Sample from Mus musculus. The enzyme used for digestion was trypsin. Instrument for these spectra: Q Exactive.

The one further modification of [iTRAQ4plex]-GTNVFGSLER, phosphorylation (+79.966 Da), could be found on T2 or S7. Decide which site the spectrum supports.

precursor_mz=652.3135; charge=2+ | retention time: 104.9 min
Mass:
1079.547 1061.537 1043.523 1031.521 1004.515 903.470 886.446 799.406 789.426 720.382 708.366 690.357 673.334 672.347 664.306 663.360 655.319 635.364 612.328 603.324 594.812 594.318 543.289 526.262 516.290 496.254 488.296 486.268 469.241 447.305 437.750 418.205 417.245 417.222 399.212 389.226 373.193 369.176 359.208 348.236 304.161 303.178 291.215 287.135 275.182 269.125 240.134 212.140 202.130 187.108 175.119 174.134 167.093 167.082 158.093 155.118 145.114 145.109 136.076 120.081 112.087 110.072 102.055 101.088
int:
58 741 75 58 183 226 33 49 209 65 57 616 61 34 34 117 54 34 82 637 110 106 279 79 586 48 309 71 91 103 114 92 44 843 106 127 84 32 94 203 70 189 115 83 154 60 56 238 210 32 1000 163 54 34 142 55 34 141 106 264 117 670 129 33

Modification at S7 explains b(2) at 303.178, b(3) at 417.222 and b(4) at 516.290; modification at T2 does not. Site: S7. Peptide: [iTRAQ4plex]-GTNVFGS[Phospho]LER.

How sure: firm
Fragment matches: 102.055: immonium E, 112.087: immonium R-NH3, 120.081: immonium F, 145.109: tag ion, 158.093: y(1)-NH3, 174.134: a(1), 175.119: y(1), 202.130: b(1), 275.182: a(2), 287.135: y(2)-NH3, 303.178: b(2), 304.161: y(2), 389.226: a(3), 399.212: b(3)-H2O, 417.222: b(3), 417.245: y(3), 486.268: y(4)-H3PO4, 488.296: a(4), 516.290: b(4), 543.289: y(5)-H3PO4, 603.324: prec-H3PO4^2, 635.364: a(5), 663.360: b(5), 690.357: y(6)-H3PO4, 720.382: b(6), 789.426: y(7)-H3PO4, 903.470: y(8)-H3PO4, 1004.515: y(9)-H3PO4, 1031.521: b(9)-H3PO4